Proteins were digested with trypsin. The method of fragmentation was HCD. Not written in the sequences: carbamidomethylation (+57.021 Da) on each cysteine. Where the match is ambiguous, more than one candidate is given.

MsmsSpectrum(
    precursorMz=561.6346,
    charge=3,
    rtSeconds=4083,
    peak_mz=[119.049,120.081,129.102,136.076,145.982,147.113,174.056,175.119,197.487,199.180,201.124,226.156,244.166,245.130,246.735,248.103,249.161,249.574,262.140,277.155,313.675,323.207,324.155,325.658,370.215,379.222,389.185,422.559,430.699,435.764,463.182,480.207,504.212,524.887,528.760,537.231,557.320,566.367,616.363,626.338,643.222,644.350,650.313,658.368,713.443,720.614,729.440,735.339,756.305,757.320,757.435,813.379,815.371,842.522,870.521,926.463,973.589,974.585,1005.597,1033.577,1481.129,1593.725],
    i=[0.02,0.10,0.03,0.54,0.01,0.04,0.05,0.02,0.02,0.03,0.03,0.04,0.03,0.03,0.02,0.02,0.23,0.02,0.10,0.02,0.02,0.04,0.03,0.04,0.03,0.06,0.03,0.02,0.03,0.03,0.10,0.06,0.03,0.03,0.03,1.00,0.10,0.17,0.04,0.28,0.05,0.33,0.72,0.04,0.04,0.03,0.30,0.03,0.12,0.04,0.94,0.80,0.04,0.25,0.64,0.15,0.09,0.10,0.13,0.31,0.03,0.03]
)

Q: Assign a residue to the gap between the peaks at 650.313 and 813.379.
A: Observed difference: 163.066. Matching residue: tyrosine (Y). Residue mass: 163.063.

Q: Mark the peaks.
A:
mz,ion
147.113,y1+
262.140,y2+
480.207,y3+
537.231,y4+
650.313,y5+
325.658,y5++
813.379,y6+
926.463,y7+
557.320,b5+
644.350,b6+
757.435,b7+
379.222,b7++
870.521,b8+
435.764,b8++
1033.577,b9+
129.102,y1-H2O+
463.182,y3-NH3+
626.338,b6-H2O+
313.675,b6-H2O++
370.215,b7-H2O++
729.440,a7+
842.522,a8+
201.124,int(SL)
245.130,int(PF)
249.161,int(LY-CO)
277.155,int(LY)
389.185,int(IGW[Dioxidation])
504.212,int(IGW[Dioxidation]D)
120.081,imm(F)
136.076,imm(Y)

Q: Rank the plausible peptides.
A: RPFGVSLLYIGW[Dioxidation]DK (confidence 90%)